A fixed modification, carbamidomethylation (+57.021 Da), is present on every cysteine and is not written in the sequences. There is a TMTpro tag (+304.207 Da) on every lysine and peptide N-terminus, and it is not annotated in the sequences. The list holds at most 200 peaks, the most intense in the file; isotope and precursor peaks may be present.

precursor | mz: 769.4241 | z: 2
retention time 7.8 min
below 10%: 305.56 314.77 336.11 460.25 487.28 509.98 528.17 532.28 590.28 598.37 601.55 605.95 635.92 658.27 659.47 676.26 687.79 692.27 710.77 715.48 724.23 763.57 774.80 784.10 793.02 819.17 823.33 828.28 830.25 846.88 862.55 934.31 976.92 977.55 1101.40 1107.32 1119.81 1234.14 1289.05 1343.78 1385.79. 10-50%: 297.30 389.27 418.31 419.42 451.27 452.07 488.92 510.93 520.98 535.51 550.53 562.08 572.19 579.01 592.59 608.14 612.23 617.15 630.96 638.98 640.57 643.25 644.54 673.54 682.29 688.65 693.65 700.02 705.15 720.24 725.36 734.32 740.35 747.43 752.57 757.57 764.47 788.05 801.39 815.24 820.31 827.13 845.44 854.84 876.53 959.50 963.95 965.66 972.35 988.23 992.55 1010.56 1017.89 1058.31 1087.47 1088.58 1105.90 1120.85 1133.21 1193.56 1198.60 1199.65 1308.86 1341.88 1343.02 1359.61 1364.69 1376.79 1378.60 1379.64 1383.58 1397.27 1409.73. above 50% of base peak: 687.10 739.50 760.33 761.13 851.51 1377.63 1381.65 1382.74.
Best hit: NMHSANQK [0.99]
Modifications: only the fixed ones | Precursor error: +0.6 ppm | Explained intensity: 20% | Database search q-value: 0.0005 | Source protein: Perilipin-2 (Plin2, P43883) | Protein's organism: Mus musculus | Neutral mass: 1536.834 Da | Order not shown by the fragments: none
Interpreted peaks: 419.42 = b1, 451.27 = y1, 532.28 = b2-H2O, 687.10 = b3, 760.33 = parent-H2O 2+, 764.47 = y4, 845.44 = b5, 851.51 = y5, 959.50 = b6, 988.23 = y6, 1087.47 = b7

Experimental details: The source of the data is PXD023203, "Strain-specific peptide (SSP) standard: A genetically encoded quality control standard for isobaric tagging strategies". The analysed material came from Mus musculus. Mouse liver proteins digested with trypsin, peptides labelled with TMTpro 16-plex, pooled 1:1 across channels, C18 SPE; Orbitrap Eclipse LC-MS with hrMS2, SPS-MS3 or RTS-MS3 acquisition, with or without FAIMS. Protein digestion was performed with trypsin. Note that the data were acquired on Orbitrap Eclipse with CID fragmentation. Low-resolution MS/MS; allow 0.5 m/z on fragment masses.